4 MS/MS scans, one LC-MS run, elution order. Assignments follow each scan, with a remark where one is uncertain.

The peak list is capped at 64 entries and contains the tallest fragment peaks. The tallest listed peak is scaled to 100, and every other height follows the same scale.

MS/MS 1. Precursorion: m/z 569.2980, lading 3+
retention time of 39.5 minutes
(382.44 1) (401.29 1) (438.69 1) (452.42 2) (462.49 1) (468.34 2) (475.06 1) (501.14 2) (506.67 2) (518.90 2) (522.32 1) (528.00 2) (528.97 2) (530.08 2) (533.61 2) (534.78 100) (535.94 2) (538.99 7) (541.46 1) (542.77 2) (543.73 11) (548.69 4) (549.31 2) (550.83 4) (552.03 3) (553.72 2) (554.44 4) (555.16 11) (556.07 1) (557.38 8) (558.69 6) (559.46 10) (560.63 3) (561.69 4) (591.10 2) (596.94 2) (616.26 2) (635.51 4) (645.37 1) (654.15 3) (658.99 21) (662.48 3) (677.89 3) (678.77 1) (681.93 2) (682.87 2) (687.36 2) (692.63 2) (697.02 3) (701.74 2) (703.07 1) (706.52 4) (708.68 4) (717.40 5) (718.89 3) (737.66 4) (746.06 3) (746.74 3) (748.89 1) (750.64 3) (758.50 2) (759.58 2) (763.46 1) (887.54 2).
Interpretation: unidentified

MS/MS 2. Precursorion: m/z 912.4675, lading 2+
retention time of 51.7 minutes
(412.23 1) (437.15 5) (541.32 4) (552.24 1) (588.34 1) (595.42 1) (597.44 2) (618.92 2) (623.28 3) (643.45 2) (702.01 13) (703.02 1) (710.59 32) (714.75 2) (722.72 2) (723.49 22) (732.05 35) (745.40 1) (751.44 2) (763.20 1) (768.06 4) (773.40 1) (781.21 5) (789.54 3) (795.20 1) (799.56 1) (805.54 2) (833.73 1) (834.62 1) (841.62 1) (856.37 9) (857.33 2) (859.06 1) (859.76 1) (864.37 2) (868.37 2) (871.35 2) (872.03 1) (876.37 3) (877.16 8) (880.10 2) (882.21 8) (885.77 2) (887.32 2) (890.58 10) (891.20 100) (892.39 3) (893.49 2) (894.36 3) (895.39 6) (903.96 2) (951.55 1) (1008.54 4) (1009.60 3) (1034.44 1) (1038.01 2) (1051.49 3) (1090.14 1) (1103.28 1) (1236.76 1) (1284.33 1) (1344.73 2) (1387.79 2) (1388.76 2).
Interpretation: VFDPEGK(carb)GSLKADYVR
Confidence in the match: 55%
Could also be: (carb)-VFDPEGKGSLKADYVR, probability 25%
Peak annotations for the leading candidate:
437.15: y3
618.92: y11²⁺
623.28: y5
732.05: y13²⁺
789.54: y14²⁺
856.37: b8-NH3
857.33: b8-NH3+i
1008.54: y9
1009.60: y9+i

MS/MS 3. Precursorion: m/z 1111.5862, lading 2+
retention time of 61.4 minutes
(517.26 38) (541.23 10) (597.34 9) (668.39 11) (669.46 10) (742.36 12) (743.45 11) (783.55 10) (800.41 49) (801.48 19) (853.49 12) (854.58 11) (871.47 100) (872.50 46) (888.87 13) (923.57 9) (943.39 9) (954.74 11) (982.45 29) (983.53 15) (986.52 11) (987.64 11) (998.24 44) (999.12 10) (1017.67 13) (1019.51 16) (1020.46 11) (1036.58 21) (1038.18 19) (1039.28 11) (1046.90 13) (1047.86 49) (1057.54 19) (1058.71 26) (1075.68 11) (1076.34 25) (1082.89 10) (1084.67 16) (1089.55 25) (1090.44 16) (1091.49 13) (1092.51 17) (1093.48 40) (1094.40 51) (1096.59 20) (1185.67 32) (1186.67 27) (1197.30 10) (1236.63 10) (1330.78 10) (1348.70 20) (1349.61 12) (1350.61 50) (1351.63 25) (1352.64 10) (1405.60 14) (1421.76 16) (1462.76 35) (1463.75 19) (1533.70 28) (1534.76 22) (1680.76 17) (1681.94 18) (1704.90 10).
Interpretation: LLSNLFANYAGADAPADKGKGK isolated at M+1
Confidence in the match: 99%
PTMs: none
Backbone bonds with an ion: 13 of 21
Peak annotations:
517.26: y5
541.23: b5
742.36: b7-NH3
800.41: y8
801.48: y8+i
853.49: y9-H2O
871.47: y9
872.50: y9+i
954.74: y19²⁺
986.52: y10
998.24: y20²⁺
1019.51: b9-NH3
1020.46: b9-NH3+i
1036.58: b9
1038.18: b21²⁺
1057.54: y11
1089.55: b10-H2O
1096.59: y12-H2O
1185.67: y13
1186.67: y13+i
1348.70: y14
1349.61: y14+i
1350.61: b13
1351.63: b13+i
1421.76: b14
1462.76: y15
1463.75: y15+i
1533.70: y16
1534.76: y16+i
1680.76: y17
1681.94: y17+i
1704.90: b17

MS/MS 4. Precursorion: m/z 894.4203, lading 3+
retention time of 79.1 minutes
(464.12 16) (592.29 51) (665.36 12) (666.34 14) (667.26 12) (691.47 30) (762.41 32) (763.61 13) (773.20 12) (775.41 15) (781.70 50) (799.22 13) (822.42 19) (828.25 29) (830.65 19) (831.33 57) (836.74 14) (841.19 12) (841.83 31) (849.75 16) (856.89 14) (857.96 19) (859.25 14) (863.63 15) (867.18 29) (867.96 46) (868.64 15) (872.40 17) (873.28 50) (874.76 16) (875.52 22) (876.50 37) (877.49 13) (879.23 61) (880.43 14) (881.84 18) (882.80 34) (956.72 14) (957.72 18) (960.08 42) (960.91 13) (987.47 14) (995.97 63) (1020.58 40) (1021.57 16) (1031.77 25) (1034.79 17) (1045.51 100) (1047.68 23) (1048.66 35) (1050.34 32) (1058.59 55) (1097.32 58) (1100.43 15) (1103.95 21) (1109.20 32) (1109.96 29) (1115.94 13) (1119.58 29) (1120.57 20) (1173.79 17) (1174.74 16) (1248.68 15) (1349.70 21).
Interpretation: KK(cm)M(ox)DADLSQLQTEVEEAVQEC(cam)R
Confidence in the match: 35%
Could also be: K(cm)KM(ox)DADLSQLQTEVEEAVQEC(cam)R, probability 35%
Peak annotations for the leading candidate:
464.12: y3
592.29: y4
691.47: y5
762.41: y6
781.70: b13²⁺
831.33: b14²⁺
876.50: b7
877.49: b7+i
960.08: y16²⁺
995.97: b17²⁺
1020.58: y8
1021.57: y8+i
1045.51: b18²⁺
1119.58: y9
1120.57: y9+i
1248.68: y10
1349.70: y11

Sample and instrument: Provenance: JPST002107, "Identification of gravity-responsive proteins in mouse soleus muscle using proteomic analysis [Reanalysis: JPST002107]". This sample is of Mus musculus origin. Proteomic study of mouse soleus muscle under altered gravity (spaceflight, hypergravity and hindlimb unloading) to find gravity-responsive proteins linked to muscle and bone loss. Muscles from male C57BL/6J mice were analysed against matched controls, and soluble and insoluble protein fractions appear to have been measured separately. Cleaved with trypsin. Recorded with CID fragmentation (instrument: LTQ Orbitrap Elite). Expect fragment mass errors of up to 0.5 m/z.